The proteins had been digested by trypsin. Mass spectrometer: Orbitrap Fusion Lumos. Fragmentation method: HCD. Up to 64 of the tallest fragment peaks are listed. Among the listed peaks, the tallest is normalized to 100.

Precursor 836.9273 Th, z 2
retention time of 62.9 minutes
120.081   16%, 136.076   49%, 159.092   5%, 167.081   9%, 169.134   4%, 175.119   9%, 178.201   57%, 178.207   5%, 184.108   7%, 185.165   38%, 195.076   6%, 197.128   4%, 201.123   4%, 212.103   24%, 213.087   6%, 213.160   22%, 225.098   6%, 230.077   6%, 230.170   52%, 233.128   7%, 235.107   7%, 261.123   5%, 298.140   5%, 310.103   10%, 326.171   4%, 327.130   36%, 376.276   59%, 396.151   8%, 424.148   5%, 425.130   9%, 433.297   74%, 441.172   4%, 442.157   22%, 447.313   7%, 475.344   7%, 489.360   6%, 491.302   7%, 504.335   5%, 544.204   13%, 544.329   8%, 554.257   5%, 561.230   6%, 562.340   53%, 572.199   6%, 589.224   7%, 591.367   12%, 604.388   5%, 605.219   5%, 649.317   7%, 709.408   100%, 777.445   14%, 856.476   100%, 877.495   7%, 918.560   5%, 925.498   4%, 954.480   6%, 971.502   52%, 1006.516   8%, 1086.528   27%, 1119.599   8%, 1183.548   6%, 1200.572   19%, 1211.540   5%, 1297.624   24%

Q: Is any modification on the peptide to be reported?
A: Yes, the peptide has a TMT 6/10/11-plex tag on K12.

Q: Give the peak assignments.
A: 159.09 -> immonium W, 195.08 -> b2-H2O, 213.09 -> b2, 230.17 -> whole tag, 310.10 -> b3-NH3, 327.13 -> b3, 376.28 -> y1, 424.15 -> b4-NH3, 441.17 -> b4, 504.34 -> y2, 554.26 -> b5, 591.37 -> y3, 777.45 -> y4, 1006.52 -> y6, 1119.60 -> y7

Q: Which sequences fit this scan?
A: DPNNLLNDWSQK(tmt)
Confidence in the match: very high, 99%

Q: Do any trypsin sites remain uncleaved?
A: No, none.

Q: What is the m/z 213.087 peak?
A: The ion observed at m/z 213.087 is b2. It represents the first 2 residues (DP), charge 1+.

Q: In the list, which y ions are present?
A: y1, y2, y3, y4, y6 and y7.